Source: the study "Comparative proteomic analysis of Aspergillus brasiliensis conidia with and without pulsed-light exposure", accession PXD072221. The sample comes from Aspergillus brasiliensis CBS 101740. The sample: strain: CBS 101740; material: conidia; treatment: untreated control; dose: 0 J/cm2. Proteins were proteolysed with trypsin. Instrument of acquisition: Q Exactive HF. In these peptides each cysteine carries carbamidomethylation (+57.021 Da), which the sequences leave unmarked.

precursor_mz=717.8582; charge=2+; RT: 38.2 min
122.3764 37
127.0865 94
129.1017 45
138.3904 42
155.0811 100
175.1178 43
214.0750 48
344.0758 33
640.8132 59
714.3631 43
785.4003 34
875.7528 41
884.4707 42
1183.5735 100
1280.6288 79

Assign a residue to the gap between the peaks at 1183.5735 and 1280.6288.
The spacing comes out at 97.0553. That corresponds to proline (P), residue mass 97.0528.

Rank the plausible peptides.
GPPPSDVAPWQQR (very strong, 99%)

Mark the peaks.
{"127.0865": "a2", "155.0811": "b2", "175.1178": "y1", "640.8132": "y11^2", "714.3631": "y5", "785.4003": "y6", "884.4707": "y7", "1183.5735": "y10", "1280.6288": "y11"}

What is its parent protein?
CCHC-type domain-containing protein (ASPBRDRAFT_396839, A0A1L9UWT1), residues 118 to 130.

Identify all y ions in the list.
y1, y5, y6, y7, y10 and y11.